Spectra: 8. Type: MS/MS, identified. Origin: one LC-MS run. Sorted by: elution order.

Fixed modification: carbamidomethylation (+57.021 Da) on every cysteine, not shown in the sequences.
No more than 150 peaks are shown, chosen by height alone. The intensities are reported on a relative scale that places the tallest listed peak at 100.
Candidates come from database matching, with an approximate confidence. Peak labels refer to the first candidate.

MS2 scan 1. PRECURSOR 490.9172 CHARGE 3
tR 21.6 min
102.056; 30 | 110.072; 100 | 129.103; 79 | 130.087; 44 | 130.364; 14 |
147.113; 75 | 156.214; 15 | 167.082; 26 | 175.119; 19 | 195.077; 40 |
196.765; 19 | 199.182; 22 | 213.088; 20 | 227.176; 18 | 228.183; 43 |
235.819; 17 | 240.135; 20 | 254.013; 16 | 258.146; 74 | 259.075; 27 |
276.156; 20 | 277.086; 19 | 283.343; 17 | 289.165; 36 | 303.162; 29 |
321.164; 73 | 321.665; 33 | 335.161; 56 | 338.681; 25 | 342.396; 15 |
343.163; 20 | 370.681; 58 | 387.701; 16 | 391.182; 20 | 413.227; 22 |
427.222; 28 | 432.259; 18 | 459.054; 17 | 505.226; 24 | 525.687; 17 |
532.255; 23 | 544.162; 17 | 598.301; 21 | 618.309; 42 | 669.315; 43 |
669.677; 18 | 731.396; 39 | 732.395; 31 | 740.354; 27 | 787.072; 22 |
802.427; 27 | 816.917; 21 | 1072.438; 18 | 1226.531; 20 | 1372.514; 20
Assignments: 147.113 = y(1) +K, 276.156 = y(2) +E, 391.182 = y(3) +D, 505.226 = y(4) +N, 618.309 = y(5) +L, 731.396 = y(6) +L, 802.427 = y(7) +A, 532.255 = b(4), 669.315 = b(5) +H, 335.161 = b(5)^2, 740.354 = b(6) +A, 370.681 = b(6)^2, 427.222 = b(7)^2 +L, 598.301 = b(10)^2 +LND, 129.103 = y(1)-H2O, 130.087 = y(1)-NH3, 258.146 = y(2)-H2O, 228.183 = a(2), 199.182 = internal LL-CO, 227.176 = internal LL, 259.075 = internal M(+15.99)E-H2O, 277.086 = internal M(+15.99)E, 343.163 = internal LND, 102.056 = immonium E, 110.072 = immonium H, 732.395 = y(6) M+1
Sequence: RVM(+15.99)EHALLNDEK (0.99)
Modifications: oxidation on M3
Precursor mass error: +0.1 ppm
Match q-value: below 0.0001
Residues the ladder does not order: R1-E4

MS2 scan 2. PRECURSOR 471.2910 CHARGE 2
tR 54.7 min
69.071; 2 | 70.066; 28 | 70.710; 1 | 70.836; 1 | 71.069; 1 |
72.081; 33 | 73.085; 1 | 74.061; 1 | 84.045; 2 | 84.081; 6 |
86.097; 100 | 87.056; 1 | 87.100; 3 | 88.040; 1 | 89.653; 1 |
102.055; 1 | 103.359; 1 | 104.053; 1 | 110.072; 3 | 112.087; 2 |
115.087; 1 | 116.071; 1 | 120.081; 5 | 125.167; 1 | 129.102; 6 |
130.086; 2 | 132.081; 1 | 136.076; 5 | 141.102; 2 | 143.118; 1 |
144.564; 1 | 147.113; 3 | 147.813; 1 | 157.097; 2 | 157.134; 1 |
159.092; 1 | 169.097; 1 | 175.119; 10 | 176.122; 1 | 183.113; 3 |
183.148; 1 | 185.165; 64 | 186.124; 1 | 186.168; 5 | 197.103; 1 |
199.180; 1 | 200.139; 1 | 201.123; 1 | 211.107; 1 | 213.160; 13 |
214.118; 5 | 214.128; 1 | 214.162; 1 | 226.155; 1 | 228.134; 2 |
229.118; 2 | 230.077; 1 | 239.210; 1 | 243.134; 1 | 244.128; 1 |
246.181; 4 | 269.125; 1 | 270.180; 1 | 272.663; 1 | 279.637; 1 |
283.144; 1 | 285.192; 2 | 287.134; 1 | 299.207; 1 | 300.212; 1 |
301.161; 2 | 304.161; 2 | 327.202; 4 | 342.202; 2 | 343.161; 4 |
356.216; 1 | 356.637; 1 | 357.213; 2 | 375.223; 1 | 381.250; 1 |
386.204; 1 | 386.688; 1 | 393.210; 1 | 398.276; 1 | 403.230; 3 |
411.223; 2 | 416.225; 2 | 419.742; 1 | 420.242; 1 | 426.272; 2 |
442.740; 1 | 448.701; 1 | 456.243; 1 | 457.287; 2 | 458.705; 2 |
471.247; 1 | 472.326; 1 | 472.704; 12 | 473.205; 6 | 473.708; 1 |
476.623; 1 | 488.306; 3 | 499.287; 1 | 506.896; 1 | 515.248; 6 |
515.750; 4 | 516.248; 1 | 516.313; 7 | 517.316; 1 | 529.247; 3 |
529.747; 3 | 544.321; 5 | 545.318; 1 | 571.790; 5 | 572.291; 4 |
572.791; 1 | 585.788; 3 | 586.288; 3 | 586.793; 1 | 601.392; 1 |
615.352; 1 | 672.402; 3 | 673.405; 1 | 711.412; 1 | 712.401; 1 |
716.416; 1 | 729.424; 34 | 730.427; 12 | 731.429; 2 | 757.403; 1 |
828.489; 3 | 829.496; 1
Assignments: 175.119 = y(1) +R, 304.161 = y(2) +E, 403.230 = y(3) +V, 516.313 = y(4) +L, 672.402 = y(6) +GV, 729.424 = y(7) +G, 828.489 = y(8) +V, 213.160 = b(2) +LV, 270.180 = b(3) +G, 327.202 = b(4) +G, 426.272 = b(5) +V, 287.134 = y(2)-NH3, 386.204 = y(3)-NH3, 499.287 = y(4)-NH3, 711.412 = y(7)-H2O, 712.401 = y(7)-NH3, 185.165 = a(2), 299.207 = a(4), 398.276 = a(5), 129.102 = internal VG-CO, 157.097 = internal VG, 201.123 = internal VE-CO, 211.107 = internal VE-H2O, 214.118 = internal VGG, 229.118 = internal VE, 342.202 = internal LVE, 72.081 = immonium V, 84.045 = immonium E-H2O, 86.097 = immonium L/I, 102.055 = immonium E, 112.087 = immonium R-NH3, 73.085 = immonium V M+1, 87.100 = immonium L/I M+1, 176.122 = y(1) M+1, 186.168 = a(2) M+1, 214.162 = b(2) M+1, 517.316 = y(4) M+1, 673.405 = y(6) M+1, 730.427 = y(7) M+1, 731.429 = y(7) M+2, 829.496 = y(8) M+1
Sequence: LVGGVLVER (0.99)
Modifications: none
Precursor mass error: -3.3 ppm
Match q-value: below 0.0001
Residues the ladder does not order: none

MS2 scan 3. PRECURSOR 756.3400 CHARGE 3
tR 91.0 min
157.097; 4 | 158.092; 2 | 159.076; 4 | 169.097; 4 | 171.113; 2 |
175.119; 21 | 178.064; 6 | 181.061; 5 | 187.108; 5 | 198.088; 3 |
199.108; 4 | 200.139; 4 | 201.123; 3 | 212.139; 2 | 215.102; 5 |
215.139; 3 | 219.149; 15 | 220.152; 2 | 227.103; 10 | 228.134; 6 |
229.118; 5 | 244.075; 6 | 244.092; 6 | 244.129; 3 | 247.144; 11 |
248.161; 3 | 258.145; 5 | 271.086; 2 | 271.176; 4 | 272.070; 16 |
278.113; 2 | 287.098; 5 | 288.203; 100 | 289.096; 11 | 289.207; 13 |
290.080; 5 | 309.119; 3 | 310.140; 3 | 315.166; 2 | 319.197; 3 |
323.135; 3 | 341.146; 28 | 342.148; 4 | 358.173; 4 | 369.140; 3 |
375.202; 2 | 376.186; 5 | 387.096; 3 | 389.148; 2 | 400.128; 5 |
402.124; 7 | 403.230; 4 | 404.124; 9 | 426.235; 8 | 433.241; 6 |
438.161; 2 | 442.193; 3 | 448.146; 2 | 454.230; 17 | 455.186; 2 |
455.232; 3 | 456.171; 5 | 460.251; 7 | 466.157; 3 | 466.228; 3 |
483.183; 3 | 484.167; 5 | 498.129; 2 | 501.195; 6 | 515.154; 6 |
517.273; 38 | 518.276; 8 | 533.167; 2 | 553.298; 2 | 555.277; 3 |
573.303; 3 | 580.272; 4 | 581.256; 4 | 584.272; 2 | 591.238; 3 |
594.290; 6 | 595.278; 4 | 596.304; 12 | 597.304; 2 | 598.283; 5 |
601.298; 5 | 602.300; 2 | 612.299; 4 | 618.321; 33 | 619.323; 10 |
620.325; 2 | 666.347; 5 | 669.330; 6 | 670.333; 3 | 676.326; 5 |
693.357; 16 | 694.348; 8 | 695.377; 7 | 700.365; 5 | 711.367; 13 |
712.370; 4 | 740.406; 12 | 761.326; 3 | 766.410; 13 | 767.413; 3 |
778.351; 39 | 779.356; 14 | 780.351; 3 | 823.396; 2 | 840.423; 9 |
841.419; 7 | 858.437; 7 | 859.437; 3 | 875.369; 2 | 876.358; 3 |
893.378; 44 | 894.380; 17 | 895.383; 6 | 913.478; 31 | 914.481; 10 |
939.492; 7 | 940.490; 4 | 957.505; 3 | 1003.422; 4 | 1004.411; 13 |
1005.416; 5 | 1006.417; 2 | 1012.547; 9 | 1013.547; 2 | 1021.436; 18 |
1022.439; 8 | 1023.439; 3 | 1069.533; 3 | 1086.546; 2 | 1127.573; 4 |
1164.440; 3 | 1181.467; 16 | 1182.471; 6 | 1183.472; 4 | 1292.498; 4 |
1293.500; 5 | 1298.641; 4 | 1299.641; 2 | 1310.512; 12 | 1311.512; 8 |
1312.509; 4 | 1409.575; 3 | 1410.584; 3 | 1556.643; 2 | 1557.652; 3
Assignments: 175.119 = y(1) +R, 288.203 = y(2) +I, 403.230 = y(3) +D, 460.251 = y(4) +G, 517.273 = y(5) +G, 618.321 = y(6) +T, 778.351 = y(7) +C, 893.378 = y(8) +D, 1021.436 = y(9) +Q, 1181.467 = y(10) +C, 591.238 = y(10)^2, 1310.512 = y(11) +E, 1409.575 = y(12) +V, 1556.643 = y(13) +F, 157.097 = b(2) +VG, 258.145 = b(3) +T, 598.283 = b(6) +PEN, 711.367 = b(7) +I, 858.437 = b(8) +F, 957.505 = b(9) +V, 1086.546 = b(10) +E, 158.092 = y(1)-NH3, 271.176 = y(2)-NH3, 601.298 = y(6)-NH3, 761.326 = y(7)-NH3, 875.369 = y(8)-H2O, 876.358 = y(8)-NH3, 1003.422 = y(9)-H2O, 1004.411 = y(9)-NH3, 1164.440 = y(10)-NH3, 1292.498 = y(11)-H2O, 466.228 = b(5)-H2O, 580.272 = b(6)-H2O, 581.256 = b(6)-NH3, 693.357 = b(7)-H2O, 840.423 = b(8)-H2O, 939.492 = b(9)-H2O, 159.076 = internal GT, 171.113 = internal TP-CO, 199.108 = internal TP, 200.139 = internal NI-CO, 201.123 = internal VE-CO, 219.149 = internal FV-CO, 227.103 = internal PE, 228.134 = internal NI, 229.118 = internal VE, 244.092 = internal EN, 247.144 = internal FV, 272.070 = internal EC-H2O, 289.096 = internal CQ, 290.080 = internal EC, 323.135 = internal PEN-H2O, 341.146 = internal PEN, 375.202 = internal NIF, 376.186 = internal FVE, 389.148 = internal VEC, 404.124 = internal CQD, 442.193 = internal TPEN, 454.230 = internal PENI, 533.167 = internal ECQD, 700.365 = internal PENIFV, 220.152 = internal FV-CO M+1, 289.207 = y(2) M+1, 342.148 = internal PEN M+1, 455.232 = internal PENI M+1, 518.276 = y(5) M+1, 602.300 = y(6)-NH3 M+1, 619.323 = y(6) M+1, 620.325 = y(6) M+2, 712.370 = b(7) M+1, 779.356 = y(7) M+1, 841.419 = b(8)-H2O M+1, 859.437 = b(8) M+1, 894.380 = y(8) M+1, 895.383 = y(8) M+2, 940.490 = b(9)-H2O M+1, 1005.416 = y(9)-NH3 M+1, 1006.417 = y(9)-NH3 M+2, 1022.439 = y(9) M+1, 1023.439 = y(9) M+2, 1182.471 = y(10) M+1, 1183.472 = y(10) M+2, 1293.500 = y(11)-H2O M+1, 1311.512 = y(11) M+1, 1312.509 = y(11) M+2, 1410.584 = y(12) M+1, 1557.652 = y(13) M+1
Sequence: VGTPENIFVECQDCTGGDIR (0.99)
Modifications: only the fixed ones
Precursor mass error: -0.6 ppm
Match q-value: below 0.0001
Residues the ladder does not order: V1-G2, P4-N6

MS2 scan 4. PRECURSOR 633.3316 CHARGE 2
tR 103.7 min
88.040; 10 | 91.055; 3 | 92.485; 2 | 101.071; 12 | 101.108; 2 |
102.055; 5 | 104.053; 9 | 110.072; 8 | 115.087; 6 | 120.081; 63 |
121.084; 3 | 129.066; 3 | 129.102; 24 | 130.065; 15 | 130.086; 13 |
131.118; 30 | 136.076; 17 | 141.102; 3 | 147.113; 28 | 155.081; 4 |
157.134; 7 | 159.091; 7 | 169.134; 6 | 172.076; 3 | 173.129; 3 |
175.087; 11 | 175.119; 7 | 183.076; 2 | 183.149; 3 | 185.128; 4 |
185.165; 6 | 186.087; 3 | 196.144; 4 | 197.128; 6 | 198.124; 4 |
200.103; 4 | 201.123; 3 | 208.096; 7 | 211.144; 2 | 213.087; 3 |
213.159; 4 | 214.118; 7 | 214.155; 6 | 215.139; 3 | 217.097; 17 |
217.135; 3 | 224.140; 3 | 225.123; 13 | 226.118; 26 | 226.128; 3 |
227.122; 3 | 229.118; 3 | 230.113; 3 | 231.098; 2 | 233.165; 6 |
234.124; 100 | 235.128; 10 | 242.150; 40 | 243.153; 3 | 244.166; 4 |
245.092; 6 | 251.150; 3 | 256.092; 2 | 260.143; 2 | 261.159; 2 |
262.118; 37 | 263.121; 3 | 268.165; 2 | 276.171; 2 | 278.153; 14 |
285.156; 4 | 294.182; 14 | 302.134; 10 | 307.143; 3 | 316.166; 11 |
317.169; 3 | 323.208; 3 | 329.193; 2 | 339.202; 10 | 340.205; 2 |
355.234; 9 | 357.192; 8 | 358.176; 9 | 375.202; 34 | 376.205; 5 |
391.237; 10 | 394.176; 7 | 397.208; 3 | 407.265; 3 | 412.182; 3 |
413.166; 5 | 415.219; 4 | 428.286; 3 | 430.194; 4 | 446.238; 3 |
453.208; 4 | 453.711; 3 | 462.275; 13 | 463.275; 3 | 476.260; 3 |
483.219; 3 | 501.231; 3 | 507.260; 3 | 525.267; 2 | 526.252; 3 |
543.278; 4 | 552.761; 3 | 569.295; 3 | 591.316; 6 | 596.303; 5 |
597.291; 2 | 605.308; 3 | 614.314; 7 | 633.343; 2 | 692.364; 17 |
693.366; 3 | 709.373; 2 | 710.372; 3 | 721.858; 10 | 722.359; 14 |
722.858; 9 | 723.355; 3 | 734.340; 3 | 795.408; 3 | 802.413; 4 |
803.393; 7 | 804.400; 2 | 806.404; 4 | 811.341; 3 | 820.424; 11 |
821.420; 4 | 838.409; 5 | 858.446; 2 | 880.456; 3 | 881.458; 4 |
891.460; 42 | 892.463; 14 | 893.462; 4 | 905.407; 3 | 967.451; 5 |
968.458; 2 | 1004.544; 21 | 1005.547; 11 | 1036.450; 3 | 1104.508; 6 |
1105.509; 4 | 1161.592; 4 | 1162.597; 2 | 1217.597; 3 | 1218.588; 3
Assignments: 147.113 = y(1) +K, 307.143 = y(2) +C, 394.176 = y(3) +S, 507.260 = y(4) +L, 806.404 = y(7) +DLA, 200.103 = b(2) +QA, 129.102 = y(1)-H2O, 130.086 = y(1)-NH3, 525.267 = y(9)-NH3^2, 183.076 = b(2)-NH3, 101.071 = a(1), 88.040 = immonium D, 101.108 = immonium K, 120.081 = immonium F, 121.084 = immonium F M+1
Sequence: QAFLDLALSCK (0.90)
Modifications: only the fixed ones
Precursor mass error: +0.1 ppm
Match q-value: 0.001
Residues the ladder does not order: Q1-A2, F3-L4, D5-A7

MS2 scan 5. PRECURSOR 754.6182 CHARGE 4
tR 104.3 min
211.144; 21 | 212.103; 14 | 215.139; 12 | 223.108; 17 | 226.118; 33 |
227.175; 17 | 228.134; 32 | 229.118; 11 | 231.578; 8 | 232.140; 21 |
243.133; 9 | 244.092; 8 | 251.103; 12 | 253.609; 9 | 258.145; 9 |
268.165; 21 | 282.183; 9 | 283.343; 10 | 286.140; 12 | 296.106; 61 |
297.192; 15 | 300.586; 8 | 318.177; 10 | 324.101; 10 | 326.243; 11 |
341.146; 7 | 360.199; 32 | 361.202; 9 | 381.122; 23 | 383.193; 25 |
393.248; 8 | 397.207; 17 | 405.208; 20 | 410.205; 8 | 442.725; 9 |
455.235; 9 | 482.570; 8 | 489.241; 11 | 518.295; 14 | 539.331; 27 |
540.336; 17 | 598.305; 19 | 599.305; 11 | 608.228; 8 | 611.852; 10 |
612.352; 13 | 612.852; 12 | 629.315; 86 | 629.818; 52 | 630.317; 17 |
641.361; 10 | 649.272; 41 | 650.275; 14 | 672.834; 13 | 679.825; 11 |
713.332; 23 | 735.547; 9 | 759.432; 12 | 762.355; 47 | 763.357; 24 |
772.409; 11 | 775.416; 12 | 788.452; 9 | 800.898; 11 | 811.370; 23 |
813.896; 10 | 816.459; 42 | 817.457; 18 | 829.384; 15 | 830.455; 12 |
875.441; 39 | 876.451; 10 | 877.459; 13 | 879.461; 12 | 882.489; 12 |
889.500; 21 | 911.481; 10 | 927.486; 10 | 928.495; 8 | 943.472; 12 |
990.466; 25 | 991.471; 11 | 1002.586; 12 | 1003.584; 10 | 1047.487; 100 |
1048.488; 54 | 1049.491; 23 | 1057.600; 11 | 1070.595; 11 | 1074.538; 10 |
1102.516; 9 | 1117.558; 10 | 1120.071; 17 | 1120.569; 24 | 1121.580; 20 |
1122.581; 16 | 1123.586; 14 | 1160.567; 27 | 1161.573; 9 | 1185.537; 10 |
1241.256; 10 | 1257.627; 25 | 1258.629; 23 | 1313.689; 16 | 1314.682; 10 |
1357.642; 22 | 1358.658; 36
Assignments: 232.140 = y(2) +GR, 360.199 = y(4) +GA, 598.305 = y(6) +TH, 713.332 = y(7) +D, 1074.538 = y(10) +FTI, 1357.642 = y(13) +PAD, 1120.071 = y(21)^2, 324.101 = b(2) +CY, 381.122 = b(3) +G, 455.235 = y(9)-H2O^2, 296.106 = a(2), 361.202 = y(4) M+1, 599.305 = y(6) M+1, 1120.569 = y(21)^2 M+1
Sequence: CYGPGLEPLGCIVNKPADFTIDTHGAGR (0.90)
Modifications: only the fixed ones
Precursor mass error: +1.9 ppm
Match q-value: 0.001
Residues the ladder does not order: C1-Y2, P4-E7, P8-K15, P16-D18, F19-I21, T23-H24, G25-A26, G27-R28
Probable second peptide in the scan: YSPLGDLLCEQGR (2+), giving 251.103 = b(2), 489.241 = y(4), 649.272 = y(5), 762.355 = y(6), 875.441 = y(7), 990.466 = y(8), 1047.487 = y(9), 1160.567 = y(10), 1257.627 = y(11)

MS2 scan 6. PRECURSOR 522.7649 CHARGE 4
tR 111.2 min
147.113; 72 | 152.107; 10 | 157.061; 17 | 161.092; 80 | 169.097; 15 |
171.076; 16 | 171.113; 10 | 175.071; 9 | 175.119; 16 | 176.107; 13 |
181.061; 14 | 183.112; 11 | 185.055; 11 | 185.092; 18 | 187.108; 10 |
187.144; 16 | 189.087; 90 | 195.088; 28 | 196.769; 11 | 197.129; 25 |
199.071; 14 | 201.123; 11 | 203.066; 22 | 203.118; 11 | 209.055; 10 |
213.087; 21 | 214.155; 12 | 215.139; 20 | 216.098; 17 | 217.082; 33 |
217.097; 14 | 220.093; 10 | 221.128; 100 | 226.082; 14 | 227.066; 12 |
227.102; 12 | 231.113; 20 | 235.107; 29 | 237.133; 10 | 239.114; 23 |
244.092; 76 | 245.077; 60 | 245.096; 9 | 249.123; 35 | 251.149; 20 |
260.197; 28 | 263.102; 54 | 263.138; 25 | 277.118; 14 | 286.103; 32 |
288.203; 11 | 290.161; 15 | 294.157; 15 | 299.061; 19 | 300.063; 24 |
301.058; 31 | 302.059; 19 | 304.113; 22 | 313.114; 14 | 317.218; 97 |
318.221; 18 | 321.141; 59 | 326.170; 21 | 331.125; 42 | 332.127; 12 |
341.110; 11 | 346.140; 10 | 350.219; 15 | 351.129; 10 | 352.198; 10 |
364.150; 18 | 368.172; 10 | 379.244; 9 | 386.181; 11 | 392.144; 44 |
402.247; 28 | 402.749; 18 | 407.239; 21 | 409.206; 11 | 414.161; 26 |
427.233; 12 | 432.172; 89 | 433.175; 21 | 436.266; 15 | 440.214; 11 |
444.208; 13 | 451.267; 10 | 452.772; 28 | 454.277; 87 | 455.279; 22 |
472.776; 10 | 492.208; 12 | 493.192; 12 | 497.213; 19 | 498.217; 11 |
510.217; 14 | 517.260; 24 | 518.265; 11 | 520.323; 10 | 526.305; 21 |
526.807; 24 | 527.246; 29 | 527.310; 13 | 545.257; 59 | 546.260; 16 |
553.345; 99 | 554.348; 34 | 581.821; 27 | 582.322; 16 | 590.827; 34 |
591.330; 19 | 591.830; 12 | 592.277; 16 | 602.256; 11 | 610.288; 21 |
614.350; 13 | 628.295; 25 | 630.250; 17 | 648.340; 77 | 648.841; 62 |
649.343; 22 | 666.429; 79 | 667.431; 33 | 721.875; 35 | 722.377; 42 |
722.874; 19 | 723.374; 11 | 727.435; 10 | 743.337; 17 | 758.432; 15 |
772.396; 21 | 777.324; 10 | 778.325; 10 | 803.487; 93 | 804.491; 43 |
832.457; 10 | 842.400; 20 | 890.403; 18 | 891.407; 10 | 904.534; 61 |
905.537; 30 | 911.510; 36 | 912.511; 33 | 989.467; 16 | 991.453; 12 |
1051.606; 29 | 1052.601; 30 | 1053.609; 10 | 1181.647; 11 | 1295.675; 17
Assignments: 147.113 = y(1) +K, 260.197 = y(2) +L, 317.218 = y(3) +G, 454.277 = y(4) +H, 553.345 = y(5) +V, 666.429 = y(6) +I, 803.487 = y(7) +H, 402.247 = y(7)^2, 904.534 = y(8) +T, 452.772 = y(8)^2, 1051.606 = y(9) +F, 526.305 = y(9)^2, 590.827 = y(10)^2 +E, 1295.675 = y(11) +D, 648.340 = y(11)^2, 721.875 = y(12)^2 +F, 772.396 = y(13)^2 +T, 189.087 = b(2) +TS, 304.113 = b(3) +D, 432.172 = b(4) +Q, 545.257 = b(5) +L, 610.288 = b(16)^3, 436.266 = y(4)-H2O, 581.821 = y(10)-H2O^2, 171.076 = b(2)-H2O, 286.103 = b(3)-H2O, 414.161 = b(4)-H2O, 527.246 = b(5)-H2O, 628.295 = b(6)-H2O, 161.092 = a(2), 517.260 = a(5), 171.113 = internal GL, 175.071 = internal SD-CO, 185.055 = internal SD-H2O, 187.144 = internal LT-CO, 195.088 = internal HG, 197.129 = internal LT-H2O, 203.066 = internal SD, 215.139 = internal LT, 216.098 = internal DQ-CO, 217.082 = internal DE-CO, 221.128 = internal TF-CO, 227.066 = internal DE-H2O, 231.113 = internal TF-H2O, 235.107 = internal FD-CO, 237.133 = internal VH, 239.114 = internal TH, 244.092 = internal DQ, 245.077 = internal DE, 249.123 = internal TF, 251.149 = internal HI, 263.102 = internal FD, 277.118 = internal EF, 294.157 = internal VHG, 313.114 = internal SDQ-H2O, 331.125 = internal SDQ, 346.140 = internal TFD-H2O, 350.219 = internal HIV, 352.198 = internal THI, 364.150 = internal TFD, 368.172 = internal FTH-H2O, 386.181 = internal FTH, 392.144 = internal FDE, 407.239 = internal IVHG, 444.208 = internal SDQL, 451.267 = internal THIV, 493.192 = internal TFDE, 245.096 = internal DQ M+1, 318.221 = y(3) M+1, 332.127 = internal SDQ M+1, 402.749 = y(7)^2 M+1, 433.175 = b(4) M+1, 455.279 = y(4) M+1, 518.265 = a(5) M+1, 526.807 = y(9)^2 M+1, 527.310 = y(9)^2 M+2, 546.260 = b(5) M+1, 554.348 = y(5) M+1, 582.322 = y(10)-H2O^2 M+1, 591.330 = y(10)^2 M+1, 591.830 = y(10)^2 M+2, 648.841 = y(11)^2 M+1, 649.343 = y(11)^2 M+2, 667.431 = y(6) M+1, 722.377 = y(12)^2 M+1, 722.874 = y(12)^2 M+2, 723.374 = y(12)^2 M+3, 804.491 = y(7) M+1, 905.537 = y(8) M+1, 1052.601 = y(9) M+1, 1053.609 = y(9) M+2
Sequence: TSDQLTFDEFTHIVHGLK (0.99)
Modifications: none
Precursor mass error: -0.9 ppm
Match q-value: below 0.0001
Residues the ladder does not order: T1-S2

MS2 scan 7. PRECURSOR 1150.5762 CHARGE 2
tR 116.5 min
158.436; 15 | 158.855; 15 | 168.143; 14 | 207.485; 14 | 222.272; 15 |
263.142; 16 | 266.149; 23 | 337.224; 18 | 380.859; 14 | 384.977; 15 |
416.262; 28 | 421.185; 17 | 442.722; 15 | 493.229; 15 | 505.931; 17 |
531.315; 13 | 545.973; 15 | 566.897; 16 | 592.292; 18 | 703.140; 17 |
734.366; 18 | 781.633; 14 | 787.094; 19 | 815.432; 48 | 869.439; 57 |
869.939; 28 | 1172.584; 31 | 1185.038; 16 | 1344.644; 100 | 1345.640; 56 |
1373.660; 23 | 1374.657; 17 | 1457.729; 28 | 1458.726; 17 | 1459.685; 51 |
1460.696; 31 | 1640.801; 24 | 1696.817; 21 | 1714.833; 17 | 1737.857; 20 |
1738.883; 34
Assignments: 416.262 = y(3) +LQR, 815.432 = y(7), 1172.584 = y(10) +ELD, 1344.644 = y(12) +GD, 1457.729 = y(13) +I, 1696.817 = y(15)-NH3, 1345.640 = y(12) M+1, 1458.726 = y(13) M+1
Sequence: LAQCLQQIGDELDGNVELQR via the M+1 peak (0.90)
Modifications: only the fixed ones
Residues the ladder does not order: L1-Q7, G9-D10, E11-D13, G14-E17, L18-R20

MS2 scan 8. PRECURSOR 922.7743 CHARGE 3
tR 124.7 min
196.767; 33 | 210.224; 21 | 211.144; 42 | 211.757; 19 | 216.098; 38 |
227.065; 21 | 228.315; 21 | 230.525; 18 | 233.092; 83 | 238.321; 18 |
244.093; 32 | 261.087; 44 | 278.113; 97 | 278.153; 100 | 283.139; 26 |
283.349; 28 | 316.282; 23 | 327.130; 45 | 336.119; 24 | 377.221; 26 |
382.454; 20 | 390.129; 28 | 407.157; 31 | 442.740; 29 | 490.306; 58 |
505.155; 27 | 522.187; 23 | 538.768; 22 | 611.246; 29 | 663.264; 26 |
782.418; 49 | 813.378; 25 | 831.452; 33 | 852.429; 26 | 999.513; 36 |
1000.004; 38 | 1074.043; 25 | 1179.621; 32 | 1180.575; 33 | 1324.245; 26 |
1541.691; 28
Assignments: 278.153 = y(2) +MK, 377.221 = y(3) +V, 490.306 = y(4) +L, 831.452 = y(14)^2, 1180.575 = y(20)^2, 278.113 = b(2) +YN, 407.157 = b(3) +E, 522.187 = b(4) +D, 261.087 = b(2)-NH3, 390.129 = b(3)-NH3, 505.155 = b(4)-NH3, 336.119 = internal GYD
Sequence: YNEDTFGYDVPIREEGDYILVMK (0.90)
Modifications: none
Precursor mass error: +4.2 ppm
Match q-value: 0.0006
Residues the ladder does not order: Y1-N2, T5-D9, V10-I19, M22-K23

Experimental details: Sample from Dicentrarchus labrax. European seabass juveniles were fed plant-based diets with four dietary methionine levels (0.77%, 1%, 1.36% and 1.66% w/w; 1% is the reference diet) for 85 days in triplicate tanks. Liver proteomes of three fish per tank (nine per diet) were compared by label-free shotgun proteomics to assess the hepatic response to methionine supplementation. The sample: material: liver; time: 85 days of feeding. Cleavage enzyme: trypsin. Tandem mass spectra were obtained on Q Exactive.